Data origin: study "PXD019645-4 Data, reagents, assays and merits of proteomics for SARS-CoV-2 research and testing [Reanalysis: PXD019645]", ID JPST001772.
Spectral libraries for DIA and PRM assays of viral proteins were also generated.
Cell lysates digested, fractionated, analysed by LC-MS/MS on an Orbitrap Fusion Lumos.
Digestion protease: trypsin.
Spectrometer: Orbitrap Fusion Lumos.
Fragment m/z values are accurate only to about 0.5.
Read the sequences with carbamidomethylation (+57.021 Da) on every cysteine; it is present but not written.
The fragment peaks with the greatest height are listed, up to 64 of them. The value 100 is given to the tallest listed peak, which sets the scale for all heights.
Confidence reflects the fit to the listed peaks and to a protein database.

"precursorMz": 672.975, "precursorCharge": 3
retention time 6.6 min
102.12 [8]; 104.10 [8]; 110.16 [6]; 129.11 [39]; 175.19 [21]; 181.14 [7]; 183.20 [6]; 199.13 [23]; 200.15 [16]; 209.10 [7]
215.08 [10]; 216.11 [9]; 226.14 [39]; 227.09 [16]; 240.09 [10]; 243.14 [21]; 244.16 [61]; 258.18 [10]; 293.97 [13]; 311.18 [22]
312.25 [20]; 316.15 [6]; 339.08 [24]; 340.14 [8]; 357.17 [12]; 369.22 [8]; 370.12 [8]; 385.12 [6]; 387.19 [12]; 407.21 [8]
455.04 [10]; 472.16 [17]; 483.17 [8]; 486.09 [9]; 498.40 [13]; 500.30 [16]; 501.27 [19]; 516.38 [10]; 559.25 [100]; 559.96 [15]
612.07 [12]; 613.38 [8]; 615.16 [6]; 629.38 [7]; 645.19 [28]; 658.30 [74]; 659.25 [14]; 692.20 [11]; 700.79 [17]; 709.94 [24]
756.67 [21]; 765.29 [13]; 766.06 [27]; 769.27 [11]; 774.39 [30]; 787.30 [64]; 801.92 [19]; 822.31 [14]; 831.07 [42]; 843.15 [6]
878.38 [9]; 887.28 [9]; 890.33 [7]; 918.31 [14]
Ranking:
- ENLLEEKENMEVSCHR (0.99)
Chemical formula: C81H133N25O31S2 | Calculated monoisotopic mass: 2015.9041 Da | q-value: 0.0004 | Precursor neutral mass: 2015.903 Da
Labelled peaks: 102.12 is a_1; 104.10 is imm. M; 110.16 is imm. H; 175.19 is y_1; 226.14 is b_2-H2O; 244.16 is b_2; 339.08 is b_3-H2O or y_8-H2O³⁺; 357.17 is b_3; 472.16 is y_3; 559.25 is y_4; 615.16 is b_15³⁺; 645.19 is y_10²⁺; 658.30 is y_5; 659.25 is y_5 isotope; 709.94 is y_11²⁺; 769.27 is y_6-H2O; 774.39 is y_12²⁺; 787.30 is y_6; 831.07 is y_13²⁺; 887.28 is y_14²⁺; 918.31 is y_7